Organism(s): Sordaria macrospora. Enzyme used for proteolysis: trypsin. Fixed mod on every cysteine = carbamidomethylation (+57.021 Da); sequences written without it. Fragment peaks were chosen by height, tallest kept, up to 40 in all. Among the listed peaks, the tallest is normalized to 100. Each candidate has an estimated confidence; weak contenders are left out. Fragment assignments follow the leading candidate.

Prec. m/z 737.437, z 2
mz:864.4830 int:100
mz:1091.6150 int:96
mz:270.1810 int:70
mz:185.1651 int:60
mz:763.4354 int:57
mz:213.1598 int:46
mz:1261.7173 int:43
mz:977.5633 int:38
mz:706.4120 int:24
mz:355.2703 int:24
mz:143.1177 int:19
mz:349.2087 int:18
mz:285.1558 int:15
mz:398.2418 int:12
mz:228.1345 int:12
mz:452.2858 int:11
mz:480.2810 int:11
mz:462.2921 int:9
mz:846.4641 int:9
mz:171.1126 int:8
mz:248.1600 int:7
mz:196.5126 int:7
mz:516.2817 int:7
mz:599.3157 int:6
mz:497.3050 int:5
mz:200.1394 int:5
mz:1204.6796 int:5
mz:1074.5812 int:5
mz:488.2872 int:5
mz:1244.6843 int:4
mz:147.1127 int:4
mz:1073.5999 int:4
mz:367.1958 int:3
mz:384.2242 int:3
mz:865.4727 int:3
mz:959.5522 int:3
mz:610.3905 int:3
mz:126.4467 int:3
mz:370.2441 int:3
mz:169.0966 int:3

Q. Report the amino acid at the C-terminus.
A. That is lysine (K).

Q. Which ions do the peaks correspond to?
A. y1 +K = 147.1127; y2 +T = 248.1600; y3 +T = 349.2087; y4 +L = 462.2921; y6 +PF = 706.4120; y7 +G = 763.4354; y8 +T = 864.4830; y9 +L = 977.5633; y10 +N = 1091.6150; y12 +GI = 1261.7173; b2 +VL = 213.1598; b3 +G = 270.1810; b5 +IN = 497.3050; b6 +L = 610.3905; y8-18 = 846.4641; y9-18 = 959.5522; y10-18 = 1073.5999; y10-17 = 1074.5812; y12-17 = 1244.6843; b5-17 = 480.2810; a2 = 185.1651; int LG-28 = 143.1177; int LG = 171.1126; int IN-28 = 200.1394; int IN = 228.1345; int GIN = 285.1558; int LGIN = 398.2418

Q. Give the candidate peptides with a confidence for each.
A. VLGINLTGPFLTTK, probability 99%

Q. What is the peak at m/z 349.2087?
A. Assignment for m/z 349.2087: y3, i.e. the last 3 residues (TTK), charge 1+.

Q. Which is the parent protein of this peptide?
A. Uncharacterized protein (SMACR_01294, A0A8S8ZWB9), residues 112 to 125.